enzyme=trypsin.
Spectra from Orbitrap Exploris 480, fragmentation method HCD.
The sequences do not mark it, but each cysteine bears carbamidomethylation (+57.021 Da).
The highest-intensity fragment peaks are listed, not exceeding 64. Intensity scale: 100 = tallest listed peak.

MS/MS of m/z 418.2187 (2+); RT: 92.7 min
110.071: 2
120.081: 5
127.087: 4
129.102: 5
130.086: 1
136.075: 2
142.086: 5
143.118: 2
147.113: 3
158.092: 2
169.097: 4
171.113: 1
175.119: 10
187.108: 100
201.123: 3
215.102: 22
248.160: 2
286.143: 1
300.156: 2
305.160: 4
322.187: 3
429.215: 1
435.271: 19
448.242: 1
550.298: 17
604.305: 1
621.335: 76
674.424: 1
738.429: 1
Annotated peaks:
mz,ion
175.12,y1
322.19,y2
435.27,y3
550.30,y4
621.34,y5
215.10,b2
286.14,b3
158.09,y1-NH3
305.16,y2-NH3
604.31,y5-NH3
187.11,a2
143.12,internal VA-CO
171.11,internal VA
300.16,internal ADL
120.08,Imm-F
ID: DVADLFR, probability 99%
Chemical formula: C37H58N10O12; Theoretical neutral mass: 834.4236 Da; Error: -0.9 ppm; Explained intensity: 88%; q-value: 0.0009; Measured neutral mass: 834.423 Da; Order not fixed by the main ion series: D1-V2